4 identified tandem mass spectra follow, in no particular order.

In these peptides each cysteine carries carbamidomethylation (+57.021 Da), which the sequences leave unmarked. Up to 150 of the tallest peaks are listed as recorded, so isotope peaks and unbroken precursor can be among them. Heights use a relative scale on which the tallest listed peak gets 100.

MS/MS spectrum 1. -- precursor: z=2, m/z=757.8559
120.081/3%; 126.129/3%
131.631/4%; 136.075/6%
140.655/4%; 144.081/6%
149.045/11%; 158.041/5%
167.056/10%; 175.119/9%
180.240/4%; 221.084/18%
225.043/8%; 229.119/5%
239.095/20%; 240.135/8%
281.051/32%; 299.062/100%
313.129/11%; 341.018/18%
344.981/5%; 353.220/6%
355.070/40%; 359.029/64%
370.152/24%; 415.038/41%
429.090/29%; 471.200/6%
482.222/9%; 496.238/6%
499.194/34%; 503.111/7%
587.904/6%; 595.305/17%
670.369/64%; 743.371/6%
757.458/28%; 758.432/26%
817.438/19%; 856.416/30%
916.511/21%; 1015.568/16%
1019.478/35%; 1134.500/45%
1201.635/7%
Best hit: [-17.0265]-QGVIDYNFLCFR
Estimated confidence: 99%
Matched peaks:
* 175.119 = y1
* 482.222 = y3
* 595.305 = y4
* 856.416 = y6
* 1019.478 = y7
* 1134.500 = y8
* 496.238 = b5
* 240.135 = a3
* 120.081 = imm. F
* 136.075 = imm. Y

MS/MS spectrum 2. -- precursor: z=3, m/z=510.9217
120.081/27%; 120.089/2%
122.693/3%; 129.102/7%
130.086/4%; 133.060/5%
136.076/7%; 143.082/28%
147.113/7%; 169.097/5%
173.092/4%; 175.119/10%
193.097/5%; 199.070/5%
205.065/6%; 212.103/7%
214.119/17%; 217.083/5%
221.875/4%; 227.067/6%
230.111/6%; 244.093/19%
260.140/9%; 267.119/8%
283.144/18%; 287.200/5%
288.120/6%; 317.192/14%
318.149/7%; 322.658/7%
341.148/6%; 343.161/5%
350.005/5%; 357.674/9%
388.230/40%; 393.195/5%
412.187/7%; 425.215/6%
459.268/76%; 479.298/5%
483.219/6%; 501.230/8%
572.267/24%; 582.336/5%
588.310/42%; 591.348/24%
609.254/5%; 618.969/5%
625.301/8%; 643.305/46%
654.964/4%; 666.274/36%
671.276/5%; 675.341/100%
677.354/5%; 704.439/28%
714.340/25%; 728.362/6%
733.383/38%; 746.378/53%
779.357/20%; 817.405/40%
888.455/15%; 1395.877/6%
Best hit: AAAESAAAAAASEAAAAR
Estimated confidence: 99%
Matched peaks:
* 175.119 = y1
* 317.192 = y3
* 388.230 = y4
* 459.268 = y5
* 588.310 = y6
* 675.341 = y7
* 746.378 = y8
* 888.455 = y10
* 143.082 = b2
* 214.119 = b3
* 343.161 = b4
* 501.230 = b6
* 572.267 = b7
* 643.305 = b8
* 714.340 = b9
* 728.362 = y8-18
* 412.187 = b5-18
* 483.219 = b6-18
* 199.070 = int. ES-18
* 212.103 = int. SAA-18
* 217.083 = int. ES
* 230.111 = int. SAA
* 288.120 = int. AES

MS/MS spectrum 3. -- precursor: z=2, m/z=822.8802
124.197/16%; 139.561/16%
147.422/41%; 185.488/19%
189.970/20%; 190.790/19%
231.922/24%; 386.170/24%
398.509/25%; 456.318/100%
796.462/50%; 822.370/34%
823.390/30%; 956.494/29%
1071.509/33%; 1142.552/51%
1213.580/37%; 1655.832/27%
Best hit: DASGTAADCPENPVIK
Estimated confidence: 90%
Matched peaks:
* 456.318 = y4
* 796.462 = y7
* 956.494 = y8
* 1071.509 = y9
* 1142.552 = y10
* 1213.580 = y11

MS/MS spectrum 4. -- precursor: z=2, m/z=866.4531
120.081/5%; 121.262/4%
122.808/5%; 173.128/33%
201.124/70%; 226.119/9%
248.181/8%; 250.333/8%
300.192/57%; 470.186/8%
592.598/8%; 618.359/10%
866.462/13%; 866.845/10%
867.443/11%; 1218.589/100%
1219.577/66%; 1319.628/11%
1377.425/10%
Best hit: SLVLTPQEDMATWLK
Estimated confidence: 90%
Matched peaks:
* 618.359 = y5
* 1218.589 = y10
* 1319.628 = y11
* 201.124 = b2
* 300.192 = b3
* 173.128 = a2
* 226.119 = int. PQ
* 470.186 = int. PQED

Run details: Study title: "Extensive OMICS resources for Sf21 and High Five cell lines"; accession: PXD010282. The study's record names Spodoptera frugiperda and Trichoplusia ni. For digestion, trypsin was used. Fragments with a clear isotope pattern were recalculated as singly charged ions.